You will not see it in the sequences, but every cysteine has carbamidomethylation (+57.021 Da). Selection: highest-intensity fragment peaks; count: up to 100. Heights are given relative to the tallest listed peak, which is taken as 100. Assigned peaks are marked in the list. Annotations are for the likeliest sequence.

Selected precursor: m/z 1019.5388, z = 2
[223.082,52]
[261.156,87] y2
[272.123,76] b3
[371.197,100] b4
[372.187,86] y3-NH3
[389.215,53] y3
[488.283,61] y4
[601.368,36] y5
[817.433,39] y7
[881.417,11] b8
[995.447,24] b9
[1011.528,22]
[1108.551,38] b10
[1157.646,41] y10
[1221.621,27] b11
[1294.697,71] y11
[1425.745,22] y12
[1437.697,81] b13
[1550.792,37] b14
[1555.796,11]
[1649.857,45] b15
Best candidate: GVDVLEMHNLLTDIVQNK (99%)
Mods: none; Calculated monoisotopic mass: 2037.0565 Da; Precursor error: +3.2 ppm; Matched intensity: 92%; Bonds covered: 12 of 17; Species: Pseudomonas putida; Residues whose order the peaks leave open: G1-D3, L5-E6, T12-D13, N17-K18

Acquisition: The sample was taken from Pseudomonas putida KT2440. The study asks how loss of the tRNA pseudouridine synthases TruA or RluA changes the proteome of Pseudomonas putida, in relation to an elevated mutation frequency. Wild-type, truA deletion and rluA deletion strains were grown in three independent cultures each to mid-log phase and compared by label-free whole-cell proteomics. Recorded for this sample: strain: PaW85 (KT2440 isogenic); material: whole cells; genotype: wild type; medium: M9 glucose + casamino acids; time: mid-log phase. Enzyme: trypsin. Run on LTQ Orbitrap XL.